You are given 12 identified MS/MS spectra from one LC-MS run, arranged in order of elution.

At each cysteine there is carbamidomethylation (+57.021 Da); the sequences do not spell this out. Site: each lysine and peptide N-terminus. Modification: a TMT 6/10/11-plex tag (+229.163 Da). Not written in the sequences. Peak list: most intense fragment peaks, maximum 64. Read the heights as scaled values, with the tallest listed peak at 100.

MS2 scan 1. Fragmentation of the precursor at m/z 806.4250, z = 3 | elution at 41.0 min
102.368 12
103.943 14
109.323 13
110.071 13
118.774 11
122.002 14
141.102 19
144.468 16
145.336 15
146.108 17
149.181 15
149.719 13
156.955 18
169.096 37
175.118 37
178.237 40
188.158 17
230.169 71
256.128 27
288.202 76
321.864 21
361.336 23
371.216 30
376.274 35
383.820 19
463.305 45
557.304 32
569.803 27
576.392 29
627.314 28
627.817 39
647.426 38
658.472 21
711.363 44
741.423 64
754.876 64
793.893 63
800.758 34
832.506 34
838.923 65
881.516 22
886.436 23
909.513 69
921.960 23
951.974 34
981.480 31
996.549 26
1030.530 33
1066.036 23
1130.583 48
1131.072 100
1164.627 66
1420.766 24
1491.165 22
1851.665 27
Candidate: EEGREPAPASPASPAPAGVEIR
P(correct): 90%
Mass error: -0.7 ppm
Protein's organism: Felis catus
Ion assignments: 175.118 -> y1+, 230.169 -> cleaved tag, 256.128 -> internal PAS, 288.202 -> y2+, 371.216 -> y7++, 627.314 -> b10++, 627.817 -> b10++ isotope, 711.363 -> b12++, 741.423 -> y7+, 754.876 -> b13++, 838.923 -> b15++, 909.513 -> y9+, 981.480 -> b7-NH3+, 996.549 -> y10+, 1164.627 -> y12+

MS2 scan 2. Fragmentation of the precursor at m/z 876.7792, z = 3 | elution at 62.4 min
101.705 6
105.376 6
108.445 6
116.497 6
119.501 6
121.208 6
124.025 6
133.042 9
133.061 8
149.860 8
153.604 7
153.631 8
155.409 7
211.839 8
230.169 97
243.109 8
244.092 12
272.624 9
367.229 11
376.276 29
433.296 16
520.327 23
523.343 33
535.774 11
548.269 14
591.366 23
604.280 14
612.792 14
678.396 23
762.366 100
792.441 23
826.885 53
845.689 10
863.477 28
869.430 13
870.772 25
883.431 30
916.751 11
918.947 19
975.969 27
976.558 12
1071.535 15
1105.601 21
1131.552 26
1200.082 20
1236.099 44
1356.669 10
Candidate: HAEQERDELADEIANSASGK
P(correct): 99%
Mass error: -1.3 ppm
Protein's organism: Felis catus
Ion assignments: 230.169 -> cleaved tag, 367.229 -> b1+, 376.276 -> y1+, 433.296 -> y2+, 520.327 -> y3+, 548.269 -> b7++, 591.366 -> y4+, 604.280 -> b8-NH3++, 612.792 -> b8++, 678.396 -> y5+, 762.366 -> b11++, 792.441 -> y6+, 826.885 -> b12++, 863.477 -> y7+, 870.772 -> precursor-H2O+++, 883.431 -> b13++, 918.947 -> b14++, 975.969 -> b15++, 976.558 -> y8+, 1105.601 -> y9+, 1131.552 -> y19++

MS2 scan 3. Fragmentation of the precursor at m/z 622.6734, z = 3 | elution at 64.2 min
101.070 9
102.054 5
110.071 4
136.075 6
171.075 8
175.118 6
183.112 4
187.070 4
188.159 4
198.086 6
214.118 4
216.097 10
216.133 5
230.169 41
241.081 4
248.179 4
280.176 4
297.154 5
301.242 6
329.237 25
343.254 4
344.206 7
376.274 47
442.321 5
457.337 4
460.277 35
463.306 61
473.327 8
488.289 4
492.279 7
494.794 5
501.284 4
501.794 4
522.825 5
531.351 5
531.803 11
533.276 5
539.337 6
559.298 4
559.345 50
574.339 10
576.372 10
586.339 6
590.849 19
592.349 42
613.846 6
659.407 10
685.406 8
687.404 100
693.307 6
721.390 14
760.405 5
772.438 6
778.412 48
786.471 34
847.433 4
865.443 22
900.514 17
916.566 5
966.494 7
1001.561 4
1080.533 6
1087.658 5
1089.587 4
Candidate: VMVQVNTSGEESK
P(correct): 99%
Mass error: +0.7 ppm
Protein's organism: Felis catus
Ion assignments: 101.070 -> immonium Q, 102.054 -> immonium E, 187.070 -> internal GE, 198.086 -> internal NT-H2O, 214.118 -> internal VN, 216.097 -> internal NT, 230.169 -> cleaved tag, 301.242 -> a1+, 329.237 -> b1+, 376.274 -> y1+, 460.277 -> b2+, 463.306 -> y2+, 531.351 -> a3+, 559.345 -> b3+, 574.339 -> y3-H2O+, 592.349 -> y3+, 659.407 -> a4+, 687.404 -> b4+, 721.390 -> y4+, 760.405 -> y5-H2O+, 778.412 -> y5+, 786.471 -> b5+, 847.433 -> y6-H2O+, 865.443 -> y6+, 900.514 -> b6+, 966.494 -> y7+, 1001.561 -> b7+, 1080.533 -> y8+

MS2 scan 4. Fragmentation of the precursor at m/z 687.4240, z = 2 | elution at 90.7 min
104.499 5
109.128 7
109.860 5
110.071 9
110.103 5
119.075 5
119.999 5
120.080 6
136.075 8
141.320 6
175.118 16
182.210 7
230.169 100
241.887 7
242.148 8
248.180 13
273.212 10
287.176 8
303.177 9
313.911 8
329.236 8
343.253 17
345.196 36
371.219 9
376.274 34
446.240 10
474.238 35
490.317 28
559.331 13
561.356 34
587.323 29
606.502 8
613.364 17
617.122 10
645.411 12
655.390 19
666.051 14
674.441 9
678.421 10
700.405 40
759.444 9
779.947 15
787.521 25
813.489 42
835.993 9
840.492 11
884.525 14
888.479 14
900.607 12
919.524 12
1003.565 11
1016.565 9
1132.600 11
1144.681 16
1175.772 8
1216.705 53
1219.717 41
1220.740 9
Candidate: DEILLANK
P(correct): 99%
Mass error: +0.2 ppm
Protein's organism: Felis catus
Ion assignments: 230.169 -> cleaved tag, 345.196 -> b1+, 376.274 -> y1+, 446.240 -> a2+, 474.238 -> b2+, 490.317 -> y2+, 559.331 -> a3+, 561.356 -> y3+, 587.323 -> b3+, 674.441 -> y4+, 678.421 -> precursor-H2O++, 700.405 -> b4+, 787.521 -> y5+, 813.489 -> b5+, 884.525 -> b6+, 900.607 -> y6+

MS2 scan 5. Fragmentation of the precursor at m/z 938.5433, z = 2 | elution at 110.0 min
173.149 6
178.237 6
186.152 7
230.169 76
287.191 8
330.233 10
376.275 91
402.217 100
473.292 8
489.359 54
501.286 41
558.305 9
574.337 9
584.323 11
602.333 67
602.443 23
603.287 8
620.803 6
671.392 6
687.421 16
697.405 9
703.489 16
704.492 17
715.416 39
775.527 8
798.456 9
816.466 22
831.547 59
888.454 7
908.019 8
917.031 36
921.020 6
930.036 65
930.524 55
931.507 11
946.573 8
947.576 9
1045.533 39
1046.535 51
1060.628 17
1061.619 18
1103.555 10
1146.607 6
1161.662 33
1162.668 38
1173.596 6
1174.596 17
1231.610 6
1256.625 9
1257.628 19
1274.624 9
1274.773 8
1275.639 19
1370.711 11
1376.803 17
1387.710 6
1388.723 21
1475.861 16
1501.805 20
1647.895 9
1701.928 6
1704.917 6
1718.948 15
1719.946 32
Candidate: GDVTITNDGATILK
P(correct): 99%
Mass error: +0.1 ppm
Ion assignments: 230.169 -> cleaved tag, 287.191 -> b1+, 376.275 -> y1+, 402.217 -> b2+, 473.292 -> a3+, 489.359 -> y2+, 501.286 -> b3+, 574.337 -> a4+, 584.323 -> b4-H2O+, 602.333 -> b4+, 602.443 -> y3+, 687.421 -> a5+, 697.405 -> b5-H2O+, 703.489 -> y4+, 715.416 -> b5+, 798.456 -> b6-H2O+, 816.466 -> b6+, 831.547 -> y6+, 930.036 -> precursor-NH3++, 946.573 -> y7+, 947.576 -> y7+ isotope, 1045.533 -> b8+, 1046.535 -> b8+ isotope, 1161.662 -> y9+, 1162.668 -> y9+ isotope, 1173.596 -> b10+, 1256.625 -> b11-H2O+, 1387.710 -> b12+

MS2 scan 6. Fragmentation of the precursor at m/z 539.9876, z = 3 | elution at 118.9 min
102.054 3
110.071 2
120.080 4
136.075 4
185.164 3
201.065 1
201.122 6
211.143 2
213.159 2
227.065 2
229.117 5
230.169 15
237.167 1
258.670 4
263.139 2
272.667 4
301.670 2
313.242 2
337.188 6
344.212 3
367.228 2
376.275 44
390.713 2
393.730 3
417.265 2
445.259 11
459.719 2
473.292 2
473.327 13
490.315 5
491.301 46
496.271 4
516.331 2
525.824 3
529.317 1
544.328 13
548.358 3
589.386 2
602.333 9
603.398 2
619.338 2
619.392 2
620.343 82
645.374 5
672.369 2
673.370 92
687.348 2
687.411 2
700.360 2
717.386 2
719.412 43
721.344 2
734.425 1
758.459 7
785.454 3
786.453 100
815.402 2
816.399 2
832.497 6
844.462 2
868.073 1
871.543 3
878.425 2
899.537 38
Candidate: NTVELLVEDK
P(correct): 99%
Mass error: +1.2 ppm
Protein's organism: Felis catus
Ion assignments: 102.054 -> immonium E, 185.164 -> internal LV-CO, 201.122 -> internal TV, 213.159 -> internal LV, 229.117 -> internal VE, 230.169 -> cleaved tag, 301.670 -> y3-H2O++, 344.212 -> b1+, 376.275 -> y1+, 417.265 -> a2+, 445.259 -> b2+, 473.292 -> y6++, 491.301 -> y2+, 516.331 -> a3+, 544.328 -> b3+, 602.333 -> y3-H2O+, 620.343 -> y3+, 645.374 -> a4+, 673.370 -> b4+, 719.412 -> y4+, 758.459 -> a5+, 786.453 -> b5+, 832.497 -> y5+, 871.543 -> a6+, 899.537 -> b6+

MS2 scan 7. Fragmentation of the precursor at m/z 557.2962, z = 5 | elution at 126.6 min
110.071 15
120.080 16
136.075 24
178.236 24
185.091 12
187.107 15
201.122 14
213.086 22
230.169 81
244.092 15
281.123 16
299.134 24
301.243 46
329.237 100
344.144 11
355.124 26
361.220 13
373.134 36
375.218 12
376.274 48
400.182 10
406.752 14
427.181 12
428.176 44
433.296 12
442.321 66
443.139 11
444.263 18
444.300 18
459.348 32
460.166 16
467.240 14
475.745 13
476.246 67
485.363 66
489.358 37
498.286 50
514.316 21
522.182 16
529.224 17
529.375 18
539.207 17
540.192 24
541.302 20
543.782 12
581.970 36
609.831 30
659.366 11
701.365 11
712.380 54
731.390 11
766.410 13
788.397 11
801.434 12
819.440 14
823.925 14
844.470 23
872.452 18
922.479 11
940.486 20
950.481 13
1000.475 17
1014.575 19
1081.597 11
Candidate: GPNVDIDVPDVDVHGPDWHLK
P(correct): 99%
Mass error: -1.6 ppm
Protein's organism: Felis catus
Ion assignments: 110.071 -> immonium H, 230.169 -> cleaved tag, 344.144 -> internal DID, 376.274 -> y1+, 406.752 -> y4++, 427.181 -> internal DVPD, 489.358 -> y2+, 498.286 -> b3+, 541.302 -> y7++, 581.970 -> y13+++, 609.831 -> y8++, 659.366 -> y9++, 712.380 -> b5+, 766.410 -> y11++, 823.925 -> y12++, 872.452 -> y13++, 922.479 -> b7-H2O+, 940.486 -> b7+, 1081.597 -> y7+

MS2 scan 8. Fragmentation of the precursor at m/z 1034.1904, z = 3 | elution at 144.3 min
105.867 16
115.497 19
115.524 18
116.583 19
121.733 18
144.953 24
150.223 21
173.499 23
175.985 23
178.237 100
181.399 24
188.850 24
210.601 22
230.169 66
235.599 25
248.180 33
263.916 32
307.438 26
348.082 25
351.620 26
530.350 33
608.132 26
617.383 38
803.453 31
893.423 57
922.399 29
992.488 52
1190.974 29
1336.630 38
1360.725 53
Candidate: CELSSSVQTDINLPYLTM(+15.99)DASGPK
P(correct): 90%
Mass error: -0.5 ppm
Protein's organism: Felis catus
Ion assignments: 230.169 -> cleaved tag, 530.350 -> y3+, 617.383 -> y4+, 803.453 -> y6+, 893.423 -> b6+, 992.488 -> b7+, 1336.630 -> b10+, 1360.725 -> y11-CH4SO+

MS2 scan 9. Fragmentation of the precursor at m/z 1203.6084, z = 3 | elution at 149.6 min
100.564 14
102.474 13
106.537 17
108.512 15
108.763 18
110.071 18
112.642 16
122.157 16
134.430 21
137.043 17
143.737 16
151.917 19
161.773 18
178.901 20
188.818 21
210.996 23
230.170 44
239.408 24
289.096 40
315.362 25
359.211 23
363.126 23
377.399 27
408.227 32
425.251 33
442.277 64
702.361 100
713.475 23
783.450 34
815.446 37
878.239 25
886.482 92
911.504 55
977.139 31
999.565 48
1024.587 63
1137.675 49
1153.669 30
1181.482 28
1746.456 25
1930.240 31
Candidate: ETGANLAICQWGFDDEANHLLLQNNLPAVR
P(correct): 90%
Mass error: -0.3 ppm
Ion assignments: 110.071 -> immonium H, 230.170 -> cleaved tag, 289.096 -> internal CQ, 359.211 -> b1+, 425.251 -> y4-NH3+, 442.277 -> y4+, 702.361 -> b5+, 783.450 -> y7+, 815.446 -> b6+, 886.482 -> b7+, 911.504 -> y8+, 999.565 -> b8+, 1024.587 -> y9+, 1137.675 -> y10+

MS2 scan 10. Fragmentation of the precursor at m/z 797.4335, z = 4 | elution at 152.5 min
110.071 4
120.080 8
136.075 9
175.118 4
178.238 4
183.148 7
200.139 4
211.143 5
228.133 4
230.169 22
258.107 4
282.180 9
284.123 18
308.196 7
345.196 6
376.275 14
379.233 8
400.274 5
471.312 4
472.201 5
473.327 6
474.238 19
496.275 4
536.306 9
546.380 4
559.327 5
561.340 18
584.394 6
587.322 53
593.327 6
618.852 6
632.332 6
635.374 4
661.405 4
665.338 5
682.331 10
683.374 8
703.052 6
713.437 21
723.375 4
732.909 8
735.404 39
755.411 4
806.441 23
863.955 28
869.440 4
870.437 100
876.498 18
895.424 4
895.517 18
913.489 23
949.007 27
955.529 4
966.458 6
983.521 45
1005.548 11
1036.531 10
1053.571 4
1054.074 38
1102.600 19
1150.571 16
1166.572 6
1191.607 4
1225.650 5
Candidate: DELPADLPPLAVDFVEDKEVCK
P(correct): 99%
Mass error: -2.8 ppm
Protein's organism: Felis catus
Ion assignments: 120.080 -> immonium F, 183.148 -> internal LP-CO, 211.143 -> internal LP, 230.169 -> cleaved tag, 282.180 -> internal LPA, 284.123 -> internal PAD, 308.196 -> internal LPP, 345.196 -> b1+, 376.275 -> y1+, 379.233 -> internal PPLA, 474.238 -> b2+, 496.275 -> internal PLAVD, 536.306 -> y2+, 559.327 -> a3+, 561.340 -> y5++, 587.322 -> b3+, 593.327 -> internal PPLAVD, 618.852 -> y6++, 635.374 -> y3+, 683.374 -> y7++, 703.052 -> y14+++, 732.909 -> y8++, 735.404 -> y15+++, 755.411 -> b5+, 806.441 -> y9++, 863.955 -> y10++, 870.437 -> b6+, 913.489 -> y11++, 949.007 -> y12++, 955.529 -> a7+, 983.521 -> b7+, 1005.548 -> y13++, 1054.074 -> y14++, 1102.600 -> y15++

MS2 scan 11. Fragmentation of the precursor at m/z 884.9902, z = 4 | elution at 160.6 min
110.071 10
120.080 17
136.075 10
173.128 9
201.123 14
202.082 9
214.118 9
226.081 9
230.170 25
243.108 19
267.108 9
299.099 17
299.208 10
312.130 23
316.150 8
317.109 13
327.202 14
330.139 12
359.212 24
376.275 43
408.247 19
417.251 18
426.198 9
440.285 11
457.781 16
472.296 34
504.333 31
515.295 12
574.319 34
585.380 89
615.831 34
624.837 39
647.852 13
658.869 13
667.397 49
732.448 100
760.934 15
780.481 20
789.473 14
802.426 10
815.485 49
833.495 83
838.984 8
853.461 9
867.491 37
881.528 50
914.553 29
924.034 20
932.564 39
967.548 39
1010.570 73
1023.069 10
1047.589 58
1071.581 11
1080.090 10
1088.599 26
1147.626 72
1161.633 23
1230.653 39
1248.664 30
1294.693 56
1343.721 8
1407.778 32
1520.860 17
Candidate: EILFTVDNSINQSIGGVILFHETLYQK
P(correct): 99%
Mass error: -0.4 ppm
Protein's organism: Felis catus
Ion assignments: 110.071 -> immonium H, 120.080 -> immonium F, 136.075 -> immonium Y, 173.128 -> internal TV-CO, 201.123 -> internal TV, 202.082 -> internal NS, 214.118 -> internal GGV, 230.170 -> cleaved tag, 243.108 -> internal NQ, 267.108 -> internal HE, 299.099 -> internal DNS-H2O, 312.130 -> internal NQS-H2O, 316.150 -> internal TVD, 317.109 -> internal DNS, 327.202 -> internal IGGV, 330.139 -> internal NQS, 359.212 -> b1+, 376.275 -> y1+, 472.296 -> b2+, 504.333 -> y2+, 574.319 -> y7++, 585.380 -> b3+, 647.852 -> y8++, 667.397 -> y3+, 732.448 -> b4+, 760.934 -> y10++, 780.481 -> y4+, 815.485 -> b5-H2O+, 833.495 -> b5+, 838.984 -> y12++, 867.491 -> y13++, 881.528 -> y5+, 914.553 -> b6-H2O+, 924.034 -> y14++, 932.564 -> b6+, 967.548 -> y15++, 1010.570 -> y6+, 1023.069 -> y16-NH3++, 1047.589 -> b7+, 1080.090 -> y17-NH3++, 1088.599 -> y17++, 1147.626 -> y7+, 1161.633 -> b8+, 1230.653 -> b9-H2O+, 1248.664 -> b9+, 1294.693 -> y8+, 1407.778 -> y9+, 1520.860 -> y10+

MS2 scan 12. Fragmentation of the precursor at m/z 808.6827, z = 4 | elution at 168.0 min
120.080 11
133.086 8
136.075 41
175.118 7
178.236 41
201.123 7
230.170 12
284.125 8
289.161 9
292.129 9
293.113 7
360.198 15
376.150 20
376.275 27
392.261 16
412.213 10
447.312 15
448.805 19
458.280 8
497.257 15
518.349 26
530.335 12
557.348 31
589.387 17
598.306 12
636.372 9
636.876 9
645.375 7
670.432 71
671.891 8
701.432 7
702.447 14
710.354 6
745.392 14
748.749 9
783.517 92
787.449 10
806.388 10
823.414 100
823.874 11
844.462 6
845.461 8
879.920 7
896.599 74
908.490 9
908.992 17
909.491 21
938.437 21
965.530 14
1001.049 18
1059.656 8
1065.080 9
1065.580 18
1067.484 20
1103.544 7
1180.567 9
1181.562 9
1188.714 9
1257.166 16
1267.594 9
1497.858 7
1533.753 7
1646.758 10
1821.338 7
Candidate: DLVILLYETALLSSGFSLEDPQTHANR
P(correct): 99%
Mass error: -0.3 ppm
Protein's organism: Felis catus
Ion assignments: 120.080 -> immonium F, 136.075 -> immonium Y, 175.118 -> y1+, 201.123 -> internal LS, 230.170 -> cleaved tag, 289.161 -> y2+, 292.129 -> internal SGF, 293.113 -> internal YE, 360.198 -> y3+, 412.213 -> y7++, 458.280 -> b2+, 497.257 -> y4+, 557.348 -> b3+, 598.306 -> y5+, 670.432 -> b4+, 783.517 -> b5+, 806.388 -> y7-NH3+, 823.414 -> y7+, 879.920 -> y16++, 896.599 -> b6+, 938.437 -> y8+, 1059.656 -> b7+, 1067.484 -> y9+, 1180.567 -> y10+, 1181.562 -> y10+ isotope, 1188.714 -> b8+, 1267.594 -> y11+

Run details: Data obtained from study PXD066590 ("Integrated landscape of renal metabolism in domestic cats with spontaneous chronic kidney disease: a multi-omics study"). The sample comes from Felis catus. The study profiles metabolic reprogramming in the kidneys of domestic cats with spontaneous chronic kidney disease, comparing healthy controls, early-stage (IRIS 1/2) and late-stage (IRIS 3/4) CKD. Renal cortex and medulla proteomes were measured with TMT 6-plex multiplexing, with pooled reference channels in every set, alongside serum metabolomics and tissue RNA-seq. The sample: material: kidney cortex. The digest was prepared with trypsin. Tandem mass spectra were obtained on Orbitrap Fusion Lumos.